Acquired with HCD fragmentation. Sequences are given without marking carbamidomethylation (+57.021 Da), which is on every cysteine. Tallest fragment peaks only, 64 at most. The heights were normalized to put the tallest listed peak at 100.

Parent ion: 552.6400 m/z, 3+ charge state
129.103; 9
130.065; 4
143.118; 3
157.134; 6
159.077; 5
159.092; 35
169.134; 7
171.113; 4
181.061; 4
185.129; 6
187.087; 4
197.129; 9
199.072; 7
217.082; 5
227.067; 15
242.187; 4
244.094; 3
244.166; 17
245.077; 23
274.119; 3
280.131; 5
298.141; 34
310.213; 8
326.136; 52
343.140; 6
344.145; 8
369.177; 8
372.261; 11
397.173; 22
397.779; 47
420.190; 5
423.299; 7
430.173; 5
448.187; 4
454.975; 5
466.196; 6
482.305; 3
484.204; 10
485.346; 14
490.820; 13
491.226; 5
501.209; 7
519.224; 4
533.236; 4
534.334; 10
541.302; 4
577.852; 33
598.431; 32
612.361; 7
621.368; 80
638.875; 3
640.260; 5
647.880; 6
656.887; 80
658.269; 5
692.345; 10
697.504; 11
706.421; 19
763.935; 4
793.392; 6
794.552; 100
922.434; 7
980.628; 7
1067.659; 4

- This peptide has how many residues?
  The peptide is 15 residues long.

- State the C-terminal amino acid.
  K (lysine).

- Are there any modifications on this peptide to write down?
  Yes, as follows: deamidation on Q1.

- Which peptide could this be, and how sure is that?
  Q(deam)DVASSSWPVILKPK
Confidence in the match: secure

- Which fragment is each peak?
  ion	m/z
y1-H2O	129.10
int. VA-CO	143.12
int. AS	159.08
imm W	159.09
int. PV-CO	169.13
int. VA	171.11
int. PV	197.13
a2	217.08
b2-H2O	227.07
int. LK	242.19
y2	244.17
b2	245.08
int. SW	274.12
int. PVI	310.21
b3-H2O	326.14
b3	344.15
y3	372.26
b4-H2O	397.17
y7++	397.78
int. PVIL	423.30
int. SSSW	448.19
y8-NH3++	482.31
b5-H2O	484.20
y4	485.35
y8++	490.82
y9++	534.33
y10++	577.85
y5	598.43
y11-H2O++	612.36
y11++	621.37
y12-H2O++	647.88
y12++	656.89
b7-H2O	658.27
y6	697.50
y13++	706.42
y14++	763.94
y7	794.55
y8	980.63
y9	1067.66

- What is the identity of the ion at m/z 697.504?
  For m/z 697.504, the assignment is y6: the last 6 residues (VILKPK), charge 1+.